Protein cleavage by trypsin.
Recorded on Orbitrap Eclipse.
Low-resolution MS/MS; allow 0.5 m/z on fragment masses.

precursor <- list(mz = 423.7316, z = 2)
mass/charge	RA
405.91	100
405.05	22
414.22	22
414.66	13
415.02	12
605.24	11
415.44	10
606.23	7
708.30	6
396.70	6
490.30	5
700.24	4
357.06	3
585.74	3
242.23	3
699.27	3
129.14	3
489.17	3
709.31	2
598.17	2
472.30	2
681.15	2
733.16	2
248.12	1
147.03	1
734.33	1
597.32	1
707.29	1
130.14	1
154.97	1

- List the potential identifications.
  LKDDLDK (0.99)

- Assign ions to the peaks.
  y1-H2O+ (129.14), y1+ (147.03), b2+ (242.23), parent-H2O++ (414.66), y4+ (490.30), y5+ (605.24), b6+ (700.24)